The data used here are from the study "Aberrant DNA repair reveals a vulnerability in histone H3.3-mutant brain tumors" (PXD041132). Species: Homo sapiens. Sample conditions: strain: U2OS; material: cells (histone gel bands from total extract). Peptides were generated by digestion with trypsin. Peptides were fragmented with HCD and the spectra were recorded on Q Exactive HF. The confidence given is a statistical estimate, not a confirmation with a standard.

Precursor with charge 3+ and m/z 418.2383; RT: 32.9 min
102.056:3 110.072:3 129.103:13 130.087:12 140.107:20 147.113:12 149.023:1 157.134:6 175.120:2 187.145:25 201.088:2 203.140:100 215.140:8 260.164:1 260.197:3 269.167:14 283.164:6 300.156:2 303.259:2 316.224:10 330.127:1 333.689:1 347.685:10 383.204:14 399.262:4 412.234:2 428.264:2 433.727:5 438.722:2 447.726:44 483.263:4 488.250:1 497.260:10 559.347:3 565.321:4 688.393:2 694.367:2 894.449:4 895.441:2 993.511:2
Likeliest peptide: RK[Propionyl]SHEAEVLK
Confidence in the match: high
PTMs: propionylation on K2
Formula: C54H93N17O17
Precursor mass error: -0.4 ppm
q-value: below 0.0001
Source protein: Stathmin (STMN1, P16949)
Location: 61-70
Species: Homo sapiens
Neutral mass: 1251.693 Da
Fragment annotation:
102.056 3 immonium E
110.072 3 immonium H
129.103 13 y1-H2O
130.087 12 y1-NH3
140.107 20 unknown
147.113 12 y1
149.023 1 unknown
157.134 6 unknown
175.120 2 unknown
187.145 25 unknown
201.088 2 unknown
203.140 100 unknown
215.140 8 unknown
260.164 1 unknown
260.197 3 y2
269.167 14 unknown
283.164 6 b4^2
300.156 2 internal AEV
303.259 2 unknown
316.224 10 unknown
330.127 1 internal EAE
333.689 1 unknown
347.685 10 b5^2
383.204 14 b6^2
399.262 4 unknown
412.234 2 p-H2O^3
428.264 2 b3
433.727 5 unknown
438.722 2 b7-H2O^2
447.726 44 b7^2
483.263 4 unknown
488.250 1 b8-H2O^2
497.260 10 b8^2
559.347 3 y5
565.321 4 b4
688.393 2 y6
694.367 2 b5
894.449 4 b7
895.441 2 unknown
993.511 2 b8